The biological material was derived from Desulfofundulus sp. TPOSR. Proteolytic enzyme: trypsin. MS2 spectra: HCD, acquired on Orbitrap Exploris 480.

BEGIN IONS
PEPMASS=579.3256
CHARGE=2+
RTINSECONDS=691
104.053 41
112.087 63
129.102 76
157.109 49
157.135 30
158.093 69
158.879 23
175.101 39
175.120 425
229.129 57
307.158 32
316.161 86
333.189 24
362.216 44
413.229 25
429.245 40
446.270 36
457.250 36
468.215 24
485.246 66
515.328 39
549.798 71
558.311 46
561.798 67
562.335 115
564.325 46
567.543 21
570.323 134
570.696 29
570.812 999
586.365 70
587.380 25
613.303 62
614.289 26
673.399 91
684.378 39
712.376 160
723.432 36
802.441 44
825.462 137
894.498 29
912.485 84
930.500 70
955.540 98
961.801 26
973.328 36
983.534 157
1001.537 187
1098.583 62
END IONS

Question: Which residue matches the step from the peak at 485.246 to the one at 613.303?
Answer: gap=128.057; residue=glutamine (Q); residue mass=128.059

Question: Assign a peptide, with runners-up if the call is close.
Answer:
  RAQEQVLSAR (0.99)

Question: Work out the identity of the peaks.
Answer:
112.087 R-17 immonium
157.109 y1-18
158.093 y1-17
175.120 y1
229.129 y2-17
307.158 b5^2+
316.161 y3-17
333.189 y3
413.229 b7^2+
429.245 y4-17
446.270 y4
457.250 a4
468.215 b4-17
485.246 b4
570.323 precursor-18^2+
570.812 precursor-17^2+
613.303 b5
673.399 y6
684.378 a6
712.376 b6
802.441 y7
825.462 b7
912.485 b8
930.500 y8
983.534 b9
1001.537 y9

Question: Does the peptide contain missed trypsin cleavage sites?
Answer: Cleavage did not occur after R1; the total is 1.

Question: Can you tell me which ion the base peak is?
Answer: The ion observed at m/z 570.812 is precursor-17^2+. It represents the whole peptide after loss of ammonia.